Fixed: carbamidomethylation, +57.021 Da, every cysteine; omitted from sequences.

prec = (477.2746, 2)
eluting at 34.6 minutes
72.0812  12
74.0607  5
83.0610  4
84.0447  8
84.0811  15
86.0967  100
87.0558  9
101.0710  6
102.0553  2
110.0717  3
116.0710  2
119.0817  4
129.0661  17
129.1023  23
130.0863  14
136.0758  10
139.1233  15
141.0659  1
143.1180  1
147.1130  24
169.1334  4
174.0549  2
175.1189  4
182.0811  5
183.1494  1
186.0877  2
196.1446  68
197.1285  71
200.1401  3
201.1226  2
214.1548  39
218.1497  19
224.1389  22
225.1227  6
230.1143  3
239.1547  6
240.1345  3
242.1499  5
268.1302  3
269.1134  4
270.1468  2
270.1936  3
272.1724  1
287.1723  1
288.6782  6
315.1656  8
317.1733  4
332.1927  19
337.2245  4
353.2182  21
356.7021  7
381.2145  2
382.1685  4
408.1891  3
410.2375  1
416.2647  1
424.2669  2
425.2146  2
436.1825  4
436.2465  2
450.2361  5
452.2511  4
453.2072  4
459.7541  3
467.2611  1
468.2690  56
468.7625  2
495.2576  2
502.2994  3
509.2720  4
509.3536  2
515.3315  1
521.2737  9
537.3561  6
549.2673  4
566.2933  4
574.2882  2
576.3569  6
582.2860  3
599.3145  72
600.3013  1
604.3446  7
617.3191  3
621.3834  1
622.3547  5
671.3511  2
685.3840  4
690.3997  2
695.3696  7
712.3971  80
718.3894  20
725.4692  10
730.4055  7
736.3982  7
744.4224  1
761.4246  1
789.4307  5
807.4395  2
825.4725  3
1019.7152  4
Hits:
- QILD(-h2o)GLNAK, 85%
Modified residues: dehydration on D4
Formula: C42H72N12O13
Matched intensity: 61%
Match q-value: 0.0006
Source protein: Glutaredoxin domain-containing protein (SMACR_03922, A0A8S9A1F4)
Taxon: Sordaria macrospora
Neutral mass: 952.535 Da
Order not fixed by the main ion series: Q1-I2
Peaks accounted for:
- y1, 147.1130
- y2, 218.1497
- y3, 332.1927
- y5, 502.2994
- y6, 599.3145
- y7, 712.3971
- y7++, 356.7021
- b2, 242.1499
- b4, 452.2511
- b5, 509.2720
- b6, 622.3547
- b7, 736.3982
- b8, 807.4395
- y1-H2O, 129.1023
- y1-NH3, 130.0863
- y2-H2O, 200.1401
- y2-NH3, 201.1226
- y3-NH3, 315.1656
- y6-NH3, 582.2860
- y7-NH3, 695.3696
- b2-H2O, 224.1389
- b2-NH3, 225.1227
- b3-H2O, 337.2245
- b6-H2O, 604.3446
- b7-H2O, 718.3894
- b8-H2O, 789.4307
- a1, 101.0710
- a2, 214.1548
- precursor-H2O++, 468.2690
- precursor-NH3++, 468.7625
- internal-NA, 186.0877
- internal-LD(-h2o)G, 268.1302
- internal-ILD(-h2o)G, 381.2145
- imm(Q-NH3), 84.0447
- imm(K-NH3), 84.0811
- imm(L/I), 86.0967
- imm(N), 87.0558

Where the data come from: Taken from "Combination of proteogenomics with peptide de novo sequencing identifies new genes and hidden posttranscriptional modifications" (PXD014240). Source organism: Sordaria macrospora. Sample details: strain: R19027 (wild type); genotype: wild type; genome: PRJNA391581; material: mycelium; time: 7 days; medium: BMM liquid medium; method: trypsin digestion, pH 8. Proteins were subjected to digestion with trypsin.